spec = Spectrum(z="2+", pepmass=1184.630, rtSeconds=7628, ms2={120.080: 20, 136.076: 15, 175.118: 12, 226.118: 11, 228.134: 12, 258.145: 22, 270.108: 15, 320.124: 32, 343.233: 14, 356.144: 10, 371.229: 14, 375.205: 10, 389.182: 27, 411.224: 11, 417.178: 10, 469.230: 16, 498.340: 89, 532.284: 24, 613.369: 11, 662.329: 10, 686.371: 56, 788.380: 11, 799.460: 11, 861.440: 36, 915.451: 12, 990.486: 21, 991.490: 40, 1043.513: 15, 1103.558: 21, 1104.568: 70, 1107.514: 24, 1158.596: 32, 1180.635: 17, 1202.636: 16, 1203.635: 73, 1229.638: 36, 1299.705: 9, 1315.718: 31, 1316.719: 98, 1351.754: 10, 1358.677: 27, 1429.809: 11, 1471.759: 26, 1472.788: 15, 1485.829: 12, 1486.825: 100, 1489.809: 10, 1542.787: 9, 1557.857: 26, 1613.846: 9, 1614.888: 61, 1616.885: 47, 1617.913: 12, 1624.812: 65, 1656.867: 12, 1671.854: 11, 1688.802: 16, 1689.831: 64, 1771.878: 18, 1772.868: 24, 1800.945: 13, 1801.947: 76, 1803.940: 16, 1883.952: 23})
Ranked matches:
* SIGIILDNAIEASTEIDDPIIR (0.99)
Molecular formula: C103H174N26O37 | Calculated mass: 2367.2533 Da | Matched intensity: 20% | Backbone bonds with an ion: 12 of 21 | Measured neutral mass: 2367.245 Da
Peaks accounted for:
- 175.118: y1+
- 258.145: b3+
- 343.233: a4+
- 371.229: b4+
- 498.340: y4+
- 613.369: y5+
- 1158.596: y10+
- 1229.638: y11+
- 1358.677: y12+
- 1471.759: y13+
- 1542.787: y14+
- 1656.867: y15+
- 1771.878: y16+
- 1772.868: y16+ iso1

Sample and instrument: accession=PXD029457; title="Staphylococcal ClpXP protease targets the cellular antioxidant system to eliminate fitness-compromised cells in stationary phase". Species of origin: Staphylococcus aureus. The sample was digested using trypsin. Acquisition instrument: Orbitrap Fusion Lumos.